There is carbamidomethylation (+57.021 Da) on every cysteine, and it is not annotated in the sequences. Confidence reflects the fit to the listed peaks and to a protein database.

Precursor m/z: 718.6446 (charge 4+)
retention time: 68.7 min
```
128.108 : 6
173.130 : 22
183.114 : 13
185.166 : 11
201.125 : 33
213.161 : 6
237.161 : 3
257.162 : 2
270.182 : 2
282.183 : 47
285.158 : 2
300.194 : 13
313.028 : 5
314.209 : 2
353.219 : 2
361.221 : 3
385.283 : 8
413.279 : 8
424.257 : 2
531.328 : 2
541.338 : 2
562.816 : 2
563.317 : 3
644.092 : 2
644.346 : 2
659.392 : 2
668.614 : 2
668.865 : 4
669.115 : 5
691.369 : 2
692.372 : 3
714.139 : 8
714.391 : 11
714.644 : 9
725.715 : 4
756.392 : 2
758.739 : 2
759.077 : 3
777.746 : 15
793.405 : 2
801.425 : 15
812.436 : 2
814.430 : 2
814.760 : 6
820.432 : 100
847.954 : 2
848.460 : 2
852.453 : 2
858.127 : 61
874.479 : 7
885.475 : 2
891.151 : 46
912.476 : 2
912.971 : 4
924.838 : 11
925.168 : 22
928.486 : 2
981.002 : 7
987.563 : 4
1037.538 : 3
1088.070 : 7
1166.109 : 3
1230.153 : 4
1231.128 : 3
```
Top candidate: VTVIGAGVTLHEALEAADHLSQQGISVR
Confidence: very strong, 99%
Elemental formula: C124H207N37O41
Monoisotopic mass: 2870.5250 Da
Precursor mass error: +8.4 ppm
Share of listed intensity explained: 92%
Backbone bonds with an ion: 20 of 27
From protein: Transketolase-like protein 2 (TKTL2, Q9H0I9)
Neutral mass: 2870.549 Da
Order not shown by the fragments: L14-E15, A16-D18, S21-Q22, G24-I25, S26-R28
Marked peaks: a(2) = 173.130, b(2)-H2O = 183.114, internal VI-CO = 185.166, b(2) = 201.125, internal VI = 213.161, y(2)-NH3 = 257.162, internal VIG = 270.182, b(3)-H2O = 282.183, internal GAGV = 285.158, b(3) = 300.194, internal TVI = 314.209, y(3) = 361.221, a(4) = 385.283, b(4) = 413.279, y(5) = 531.328, b(6) = 541.338, y(10)++ = 562.816, y(6) = 659.392, y(26)++++ = 668.614, y(26)++++ isotope = 668.865, y(26)++++ 2nd isotope = 669.115, y(13)++ = 691.369, parent-H2O++++ = 714.139, parent-NH3++++ = 714.391, parent-NH3++++ isotope = 714.644, y(20)+++ = 725.715, y(21)+++ = 758.739, y(21)+++ isotope = 759.077, y(22)+++ = 777.746, y(23)+++ = 801.425, y(15)++ = 812.436, y(24)+++ = 820.432, y(16)++ = 847.954, y(16)++ isotope = 848.460, y(25)+++ = 858.127, y(8) = 874.479, y(26)+++ = 891.151, y(17)++ = 912.476, y(17)++ isotope = 912.971, y(27)+++ = 924.838, y(27)+++ isotope = 925.168, y(18)++ = 981.002, y(9) = 987.563, y(19)++ = 1037.538, y(20)++ = 1088.070, y(22)++ = 1166.109, y(24)++ = 1230.153

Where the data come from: Sample species: Homo sapiens. The proteins were cleaved with trypsin. How were the ions fragmented? By HCD.